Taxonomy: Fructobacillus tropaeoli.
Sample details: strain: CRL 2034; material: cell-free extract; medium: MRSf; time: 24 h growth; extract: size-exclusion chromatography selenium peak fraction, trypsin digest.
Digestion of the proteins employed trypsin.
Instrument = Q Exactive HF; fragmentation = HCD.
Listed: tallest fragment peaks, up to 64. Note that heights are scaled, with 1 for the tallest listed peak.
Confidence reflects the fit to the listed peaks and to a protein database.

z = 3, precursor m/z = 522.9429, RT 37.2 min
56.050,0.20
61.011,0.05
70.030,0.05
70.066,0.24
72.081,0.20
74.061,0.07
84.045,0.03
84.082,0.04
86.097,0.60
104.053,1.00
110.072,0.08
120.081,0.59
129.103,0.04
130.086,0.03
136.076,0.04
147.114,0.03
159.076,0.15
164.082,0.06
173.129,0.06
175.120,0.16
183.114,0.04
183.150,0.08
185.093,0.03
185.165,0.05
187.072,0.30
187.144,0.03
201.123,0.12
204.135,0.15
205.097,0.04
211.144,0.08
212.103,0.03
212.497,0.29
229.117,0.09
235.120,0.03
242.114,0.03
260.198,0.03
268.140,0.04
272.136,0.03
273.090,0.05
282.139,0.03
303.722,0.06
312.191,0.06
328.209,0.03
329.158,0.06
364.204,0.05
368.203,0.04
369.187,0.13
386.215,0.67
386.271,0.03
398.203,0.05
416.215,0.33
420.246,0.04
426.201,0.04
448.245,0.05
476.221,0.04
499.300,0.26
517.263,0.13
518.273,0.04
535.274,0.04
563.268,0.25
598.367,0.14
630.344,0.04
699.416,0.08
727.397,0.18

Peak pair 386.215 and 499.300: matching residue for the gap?
A gap of 113.085 fits leucine or isoleucine (L/I), residue mass 113.084.

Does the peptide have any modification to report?
Yes, deamidation on N1.

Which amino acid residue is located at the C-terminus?
R, that is, arginine.

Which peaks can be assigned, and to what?
175.120  y1
386.215  y3
499.300  y4
598.367  y5
699.416  y6
329.158  b3
563.268  b5
282.139  b5^2
272.136  y2-NH3
368.203  y3-H2O
369.187  y3-NH3
420.246  y8-H2O^2
205.097  b4-NH3^2
476.221  b9-H2O^2
535.274  a5
517.263  p-NH3^3
159.076  internal GT
173.129  internal TV-CO
183.114  internal TV-H2O
183.150  internal IP-CO
201.123  internal TV
211.144  internal IP
212.103  internal PN
235.120  internal PH
448.245  internal GRPH
70.066  P immonium
72.081  V immonium
74.061  T immonium
86.097  L/I immonium
110.072  H immonium
120.081  F immonium

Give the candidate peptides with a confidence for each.
N(deam)GRPHFGTTVIPNR
Reliability: 98%

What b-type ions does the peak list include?
b3 and b5.

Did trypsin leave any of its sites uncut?
Missed sites: 0.

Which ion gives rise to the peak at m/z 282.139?
m/z 282.139 is assigned as b5^2, that is, the first 5 residues (NGRPH), charge 2+.